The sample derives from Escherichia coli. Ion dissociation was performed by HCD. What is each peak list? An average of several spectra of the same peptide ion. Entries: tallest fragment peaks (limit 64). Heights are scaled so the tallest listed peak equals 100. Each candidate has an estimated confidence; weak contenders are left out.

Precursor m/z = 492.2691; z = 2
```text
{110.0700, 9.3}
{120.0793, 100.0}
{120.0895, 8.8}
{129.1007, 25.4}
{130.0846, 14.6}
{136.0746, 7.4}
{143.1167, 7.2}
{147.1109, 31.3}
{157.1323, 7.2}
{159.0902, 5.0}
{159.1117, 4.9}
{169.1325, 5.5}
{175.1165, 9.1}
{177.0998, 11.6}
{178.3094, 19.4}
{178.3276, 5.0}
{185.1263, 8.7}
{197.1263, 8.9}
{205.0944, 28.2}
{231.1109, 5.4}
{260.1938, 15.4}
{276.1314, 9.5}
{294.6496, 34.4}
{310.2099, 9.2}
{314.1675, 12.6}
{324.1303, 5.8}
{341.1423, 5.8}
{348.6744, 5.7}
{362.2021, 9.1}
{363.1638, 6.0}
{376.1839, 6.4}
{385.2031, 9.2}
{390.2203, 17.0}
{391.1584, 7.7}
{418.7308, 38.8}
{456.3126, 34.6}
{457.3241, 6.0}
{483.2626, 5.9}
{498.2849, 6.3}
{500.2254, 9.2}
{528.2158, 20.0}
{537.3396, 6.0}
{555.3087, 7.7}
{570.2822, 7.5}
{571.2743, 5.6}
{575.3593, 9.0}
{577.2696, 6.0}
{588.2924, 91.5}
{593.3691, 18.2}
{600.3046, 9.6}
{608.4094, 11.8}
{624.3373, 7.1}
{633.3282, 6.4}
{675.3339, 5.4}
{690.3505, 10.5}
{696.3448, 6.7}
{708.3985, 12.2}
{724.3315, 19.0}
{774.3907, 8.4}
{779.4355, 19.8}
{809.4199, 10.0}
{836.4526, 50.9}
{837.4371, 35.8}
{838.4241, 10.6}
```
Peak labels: 147.1109 [y_1 +K], 260.1938 [y_2 +L], 456.3126 [y_4 +PV], 593.3691 [y_5 +H], 708.3985 [y_6 +D], 779.4355 [y_7 +A], 390.2203 [y_7 2+], 836.4526 [y_8 +G], 418.7308 [y_8 2+], 205.0944 [b_2 +FG], 276.1314 [b_3 +A], 391.1584 [b_4 +D], 528.2158 [b_5 +H], 724.3315 [b_7 +PV], 129.1007 [y_1-H2O], 130.0846 [y_1-NH3], 177.0998 [a_2], 363.1638 [a_4], 500.2254 [a_5], 696.3448 [a_7], 483.2626 [parent-H2O 2+], 169.1325 [int(PV-CO)], 197.1263 [int(PV)], 310.2099 [int(PVL)], 324.1303 [int(ADH)], 110.0700 [Imm-H], 120.0793 [Imm-F], 457.3241 [y_4 M+1]
Interpretation: FGADHPVLK 0.99
PTMs: none
Chemical formula: C46H70N12O12
Calculated mass: 982.5236 Da
Share of listed intensity explained: 56%
Bonds covered: 7 of 8
Protein match: Aromatic-amino-acid aminotransferase (tyrB, P04693)
Organism: Escherichia coli